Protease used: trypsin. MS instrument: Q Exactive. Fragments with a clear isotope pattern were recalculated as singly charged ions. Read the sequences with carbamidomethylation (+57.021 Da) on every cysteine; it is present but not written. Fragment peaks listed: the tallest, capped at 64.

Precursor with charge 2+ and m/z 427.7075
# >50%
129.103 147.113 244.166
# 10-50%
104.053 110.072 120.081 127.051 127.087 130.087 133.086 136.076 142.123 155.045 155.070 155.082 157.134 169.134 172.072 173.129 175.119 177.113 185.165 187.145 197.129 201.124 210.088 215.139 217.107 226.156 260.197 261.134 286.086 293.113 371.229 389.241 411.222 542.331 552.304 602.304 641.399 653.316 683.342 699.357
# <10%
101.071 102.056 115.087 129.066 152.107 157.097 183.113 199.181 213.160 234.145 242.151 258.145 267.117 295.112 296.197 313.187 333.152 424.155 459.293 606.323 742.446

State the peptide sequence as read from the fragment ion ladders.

The 2+ precursor at m/z 427.7075 corresponds to a neutral mass of 853.400 Da.

y ladder, starting at 19.018 for water plus a proton, read from the C-terminus:
y1 147.113: +128.095 = K
y2 260.197: +113.084 = L/I
y3 389.241: +129.044 = E
y4 552.304: +163.063 = Y
y5 683.342: +131.038 = M
Spacing between the final y ion and MH+: 171.07 = a mass that would fit G + N

Reading, N- to C-terminus: [gap 171.07]MYELK (unresolved stretches are given as masses). L stands for leucine or isoleucine, which have the same mass.

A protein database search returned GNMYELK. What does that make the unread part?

171.07 = GN (calculated 171.064)
Its calculated mass is 853.400 Da, and the precursor gives 853.400.

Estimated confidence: almost certain
Explained peaks: [(147.11, "y1"), (260.20, "y2"), (389.24, "y3"), (552.30, "y4"), (683.34, "y5"), (172.07, "b2"), (129.10, "y1-H2O"), (130.09, "y1-NH3"), (371.23, "y3-H2O"), (155.05, "b2-NH3"), (286.09, "b3-NH3"), (424.16, "internal-MYE"), (102.06, "imm(E)"), (104.05, "imm(M)"), (136.08, "imm(Y)")]